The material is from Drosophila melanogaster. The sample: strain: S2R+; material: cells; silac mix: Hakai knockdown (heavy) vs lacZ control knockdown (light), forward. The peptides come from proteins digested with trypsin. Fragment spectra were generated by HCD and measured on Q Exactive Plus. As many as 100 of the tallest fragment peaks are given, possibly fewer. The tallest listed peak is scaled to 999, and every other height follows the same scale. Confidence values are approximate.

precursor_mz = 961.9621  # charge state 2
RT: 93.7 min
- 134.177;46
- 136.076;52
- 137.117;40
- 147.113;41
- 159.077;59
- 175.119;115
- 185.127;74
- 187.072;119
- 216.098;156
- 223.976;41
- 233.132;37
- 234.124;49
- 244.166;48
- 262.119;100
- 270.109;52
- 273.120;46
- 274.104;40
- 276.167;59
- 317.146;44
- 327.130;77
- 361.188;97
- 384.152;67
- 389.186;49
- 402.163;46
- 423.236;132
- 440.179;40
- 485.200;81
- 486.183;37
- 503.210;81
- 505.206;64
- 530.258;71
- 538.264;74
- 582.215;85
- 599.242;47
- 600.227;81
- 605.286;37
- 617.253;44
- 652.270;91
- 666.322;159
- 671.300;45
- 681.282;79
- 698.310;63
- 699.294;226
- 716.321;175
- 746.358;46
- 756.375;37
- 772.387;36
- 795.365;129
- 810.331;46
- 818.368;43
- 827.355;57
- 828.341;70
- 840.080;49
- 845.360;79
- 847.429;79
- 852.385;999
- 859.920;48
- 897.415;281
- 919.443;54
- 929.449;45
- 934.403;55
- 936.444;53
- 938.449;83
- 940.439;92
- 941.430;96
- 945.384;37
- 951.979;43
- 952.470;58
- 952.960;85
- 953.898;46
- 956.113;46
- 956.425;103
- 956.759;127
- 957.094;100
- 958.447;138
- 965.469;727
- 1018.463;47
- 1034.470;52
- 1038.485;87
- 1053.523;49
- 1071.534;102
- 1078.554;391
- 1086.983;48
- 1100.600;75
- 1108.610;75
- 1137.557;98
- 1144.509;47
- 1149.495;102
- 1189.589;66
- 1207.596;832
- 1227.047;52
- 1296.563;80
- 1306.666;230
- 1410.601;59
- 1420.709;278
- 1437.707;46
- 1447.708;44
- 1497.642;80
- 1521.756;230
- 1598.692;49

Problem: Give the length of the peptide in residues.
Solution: Length: 17 residues.

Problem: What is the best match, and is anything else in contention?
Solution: GESQTNVEIIGEQDFTR
Confidence: high

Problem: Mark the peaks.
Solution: 159.08 a2+, 175.12 y1+, 187.07 b2+, 216.10 SQ internal, 274.10 b3+, 276.17 y2+, 317.15 SQT internal, 384.15 b4-H2O+, 402.16 b4+, 423.24 y3+, 485.20 b5-H2O+, 486.18 b5-NH3+, 503.21 b5+, 538.26 y4+, 599.24 b6-H2O+, 600.23 b6-NH3+, 617.25 b6+, 666.32 y5+, 698.31 b7-H2O+, 699.29 b7-NH3+, 716.32 b7+, 795.37 y6+, 827.36 b8-H2O+, 828.34 b8-NH3+, 845.36 b8+, 852.39 y7+, 859.92 y15-H2O++, 940.44 b9-H2O+, 941.43 b9-NH3+, 952.96 p-H2O++, 958.45 b9+, 965.47 y8+, 1053.52 b10-H2O+, 1071.53 b10+, 1078.55 y9+, 1189.59 y10-H2O+, 1207.60 y10+, 1306.67 y11+, 1420.71 y12+, 1521.76 y13+

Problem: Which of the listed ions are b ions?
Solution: b2, b3, b4, b5, b6, b7, b8, b9 and b10.